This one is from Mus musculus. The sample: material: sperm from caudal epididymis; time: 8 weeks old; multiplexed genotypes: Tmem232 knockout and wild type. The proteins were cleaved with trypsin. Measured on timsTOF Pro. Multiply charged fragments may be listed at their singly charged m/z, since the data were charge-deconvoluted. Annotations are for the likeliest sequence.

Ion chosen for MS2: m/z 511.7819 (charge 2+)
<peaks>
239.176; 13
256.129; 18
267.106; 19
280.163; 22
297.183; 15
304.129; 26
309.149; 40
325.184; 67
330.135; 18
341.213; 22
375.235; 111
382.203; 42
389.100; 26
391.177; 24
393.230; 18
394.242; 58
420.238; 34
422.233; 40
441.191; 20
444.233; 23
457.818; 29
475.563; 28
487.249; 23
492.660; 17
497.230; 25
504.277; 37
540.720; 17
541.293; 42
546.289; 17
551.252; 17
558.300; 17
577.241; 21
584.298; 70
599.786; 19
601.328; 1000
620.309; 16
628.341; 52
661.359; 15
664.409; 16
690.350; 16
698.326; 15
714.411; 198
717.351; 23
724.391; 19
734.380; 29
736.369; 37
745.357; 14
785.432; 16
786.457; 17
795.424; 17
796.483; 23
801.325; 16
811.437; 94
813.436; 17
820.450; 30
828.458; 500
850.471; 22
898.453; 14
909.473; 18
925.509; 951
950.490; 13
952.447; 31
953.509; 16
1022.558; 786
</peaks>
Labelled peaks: 601.328 (y5) | 925.509 (y8) | 1022.558 (prec) | 828.458 (y7) | 714.411 (y6) | 375.235 (y3) | 811.437 (y7-NH3) | 584.298 (y5-NH3) | 325.184 (internal-PNL) | 394.242 (a4) | 422.233 (b4) | 504.277 (y4) | 487.249 (y4-NH3) | 717.351 (b7-H2O)
Peptide matches: {"PPNLPESLR": "secure, 99%"}
Formula: C45H75N13O14
Mass error: -6.2 ppm
Share of listed intensity explained: 78%
Protein match: Mimecan (Ogn, Q62000)
Taxon: Mus musculus
Peptide ends: one end was not made by the enzyme
Residues whose order the peaks leave open: S7-R9